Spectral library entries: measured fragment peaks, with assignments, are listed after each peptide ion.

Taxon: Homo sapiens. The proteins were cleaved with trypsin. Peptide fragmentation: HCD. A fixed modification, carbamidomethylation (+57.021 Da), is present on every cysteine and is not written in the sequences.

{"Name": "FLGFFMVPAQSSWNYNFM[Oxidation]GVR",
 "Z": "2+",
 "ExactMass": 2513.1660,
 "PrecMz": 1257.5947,
 "peak_list": [[175.119,2,"y1"],[233.165,3,"a2"],[261.160,4,"b2"],[279.116,3,"int FM"],[295.144,3,"int FF"],[318.181,9,"b3"],[331.209,2,"y3"],[352.166,10,"int GFF"],[378.185,4,"int FMV"],[381.163,2],[420.229,5],[426.186,3,"int FFM"],[437.255,9,"a4"],[465.251,6,"b4"],[480.233,3],[483.207,7,"int GFFM"],[503.266,3],[519.297,4],[548.290,3],[551.269,4],[554.280,3],[564.318,3],[567.297,5],[582.275,9],[584.323,5,"a5"],[596.291,8],[612.319,5,"b5"],[627.300,3],[630.275,5],[650.337,7],[666.366,5],[667.363,11],[695.359,13],[698.337,4],[701.349,3],[711.387,4],[715.364,6,"a6"],[729.343,8],[739.356,4,"y6"],[743.359,12,"b6"],[797.408,4],[814.434,7,"a7"],[824.418,4,"b7-H2O"],[836.882,7,"y14^2"],[842.428,9,"b7"],[886.417,2,"y15^2"],[902.420,3,"y7"],[1016.464,5,"y8"],[1202.543,3,"y9"],[1225.580,2,"y10-CH4SO"],[1289.575,5,"y10"],[1312.610,4,"y11-CH4SO"],[1376.607,9,"y11"],[1504.665,4,"y12"],[1575.703,3,"y13"],[1591.737,2],[1608.757,61,"y14-CH4SO"],[1655.736,5,"y14-NH3"],[1672.752,100,"y14"],[1707.825,5,"y15-CH4SO"],[1771.825,9,"y15"],[1838.867,3,"y16-CH4SO"],[1902.868,5,"y16"],[2049.936,2,"y17"]]}
Assignment confidence: secure

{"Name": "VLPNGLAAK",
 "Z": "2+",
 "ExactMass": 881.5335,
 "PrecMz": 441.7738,
 "peak_list": [[115.087,1],[129.102,5,"y1-H2O"],[130.086,3,"y1-NH3"],[147.112,6,"y1"],[167.081,1],[171.149,9],[184.108,1,"int PN-CO"],[185.164,64,"a2"],[186.123,2],[199.144,3],[200.139,1,"y2-H2O"],[201.123,1,"y2-NH3"],[212.103,6,"int PN"],[213.159,17,"b2"],[218.149,3,"y2"],[227.175,1],[242.149,1,"int GLA"],[269.124,7,"int PNG"],[285.155,2,"int NGL"],[286.153,1],[289.186,8,"y3"],[313.186,1,"int GLAA"],[314.171,2],[326.692,2],[327.184,10,"y7-NH3^2"],[329.192,4],[335.697,67,"y7^2"],[337.186,4],[339.164,1],[354.212,5],[356.192,2,"int NGLA"],[365.181,3],[382.207,6,"int LPNG"],[392.237,2,"y8^2"],[402.272,2,"y4"],[408.222,2],[410.202,2],[425.250,4],[435.233,1],[436.218,7],[453.244,7,"int PNGLA"],[458.236,2],[459.291,14,"y5"],[479.259,2],[496.286,4],[506.270,1],[507.255,4],[524.282,7,"int PNGLAA"],[538.297,1],[542.295,3],[556.307,4,"y6-NH3"],[559.285,2],[571.318,4],[573.335,21,"y6"],[583.315,1],[652.378,4],[653.366,4,"y7-NH3"],[669.333,2],[670.387,100,"y7"],[686.345,20],[783.469,2,"y8"],[785.411,4]]}
Assignment confidence: secure

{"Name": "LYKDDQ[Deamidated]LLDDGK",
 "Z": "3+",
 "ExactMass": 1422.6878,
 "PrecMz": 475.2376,
 "peak_list": [[129.103,67,"y1-H2O"],[130.086,9,"y1-NH3"],[136.076,35,"Y immonium"],[147.113,13,"y1"],[186.124,12,"y2-H2O"],[187.108,5,"y2-NH3"],[199.181,5],[204.135,71,"y2"],[226.118,3],[229.118,4,"int LD"],[231.061,6,"int DD"],[244.129,7,"int KD"],[247.145,3],[249.160,25,"a2"],[274.140,6,"y5^2"],[275.139,4],[277.155,4,"b2"],[292.165,13,"int YK"],[301.151,6,"y3-H2O"],[319.161,57,"y3"],[341.146,4],[344.145,3,"int LDD"],[359.157,12,"int KDD"],[360.103,14,"int DDQ[Deamidated]"],[368.680,8],[407.195,5,"int YKD"],[416.174,7,"y4-H2O"],[417.161,5,"y4-NH3"],[425.221,8],[434.188,80,"y4"],[452.177,4],[460.204,5],[470.189,8],[473.188,12,"int DDQ[Deamidated]L"],[488.199,16,"int KDDQ[Deamidated]"],[520.279,5,"b4"],[522.220,10,"int YKDD"],[529.264,7,"y5-H2O"],[547.273,100,"y5"],[565.273,7,"y10-H2O^2"],[565.767,5,"y10-NH3^2"],[574.279,17,"y10^2"],[583.274,5],[601.283,16],[617.293,4,"b5-H2O"],[623.268,8],[633.252,3],[635.305,10,"b5"],[651.261,9],[655.810,14,"y11^2"],[660.357,24,"y6"],[679.259,3],[718.339,4],[736.349,7,"a6"],[746.336,8,"b6-H2O"],[764.346,49,"b6"],[771.388,7,"y7-H2O"],[789.401,6,"y7"],[859.419,4,"b7-H2O"],[877.429,19,"b7"],[904.431,6,"y8"],[944.423,3],[1001.436,5,"y9-H2O"],[1019.453,30,"y9"]]}
Assignment confidence: secure

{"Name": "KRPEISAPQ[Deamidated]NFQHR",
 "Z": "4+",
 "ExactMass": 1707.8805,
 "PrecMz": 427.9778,
 "peak_list": [[110.072,5,"H immonium"],[120.081,33,"F immonium"],[131.081,10],[167.055,8],[175.119,27,"y1"],[185.103,6],[199.108,18,"int PE-CO"],[208.953,19],[227.102,29,"int PE"],[233.642,7],[247.639,16,"b4-NH3^2"],[268.176,19,"b2-NH3"],[290.184,13],[294.155,9,"y4^2"],[298.698,16],[304.144,7],[304.181,7,"b5-NH3^2"],[309.818,21,"y7^3"],[312.177,27,"y2"],[318.921,10],[338.692,16],[341.016,12],[341.145,16,"int PQ[Deamidated]N"],[347.698,12,"b6-NH3^2"],[351.177,6,"y5^2"],[359.028,100],[374.210,9],[377.730,6],[382.724,5,"b7-H2O^2"],[383.216,11,"b7-NH3^2"],[391.728,19,"b7^2"],[407.191,5],[423.211,7,"y3-NH3"],[423.720,12,"p-NH3^4"],[423.969,7,"p-NH3^4 M+1"],[440.235,34,"y3"],[446.213,9],[446.706,19],[455.220,5],[455.712,22,"y7-NH3^2"],[464.224,89,"y7^2"],[466.278,5],[494.271,45,"b4-NH3"],[499.743,14,"y8^2"],[504.779,8,"b9^2"],[511.296,16,"b4"],[543.260,8,"y9^2"],[561.802,6,"b10^2"],[587.305,28,"y4"],[607.356,9,"b5-NH3"],[624.382,6,"b5"],[676.377,15],[684.325,7,"y5-NH3"],[693.403,6,"b6-H2O"],[694.388,10,"b6-NH3"],[701.346,35,"y5"],[737.434,5],[754.454,7,"a7"],[765.423,17,"b7-NH3"],[782.451,20,"b7"],[813.371,9],[830.387,21,"y6"],[841.352,7],[927.443,13,"y7"]]}
Assignment confidence: secure

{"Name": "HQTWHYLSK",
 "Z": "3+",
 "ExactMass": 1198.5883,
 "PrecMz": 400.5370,
 "peak_list": [[101.071,5,"Q immonium"],[104.071,4],[110.072,100,"H immonium"],[120.081,4],[129.102,27,"y1-H2O"],[130.065,8],[130.086,20,"y1-NH3"],[131.082,3],[136.076,34,"Y immonium"],[138.066,3],[147.113,16,"y1"],[155.093,8],[159.077,4],[159.092,13,"W immonium"],[175.119,7],[185.128,5],[187.114,3],[199.108,3],[203.502,3],[203.511,4],[203.514,3],[203.520,10],[203.525,5],[215.128,5],[216.134,8,"y2-H2O"],[222.103,10],[234.145,22,"y2"],[249.098,7,"b2-NH3"],[249.160,8,"int YL-CO"],[251.150,3],[263.132,7],[266.125,14,"b2"],[273.134,3,"int HY-CO"],[277.154,3,"int YL"],[301.128,4,"int HY"],[305.136,4],[314.143,4],[323.148,3],[331.662,40],[345.659,23,"b5^2"],[347.229,7,"y3"],[367.172,5,"b3"],[373.220,9],[396.203,3],[402.270,3],[411.223,4],[413.193,6],[427.190,13,"b6^2"],[474.267,3],[505.275,9],[508.231,4],[510.292,12,"y4"],[515.355,3],[525.257,3,"a4"],[534.811,6],[535.241,3,"b4-H2O"],[536.225,3,"b4-NH3"],[553.251,4,"b4"],[626.386,3],[647.353,5,"y5"],[662.316,4,"a5"],[690.311,12,"b5"],[700.436,5],[799.430,3]]}
Assignment confidence: secure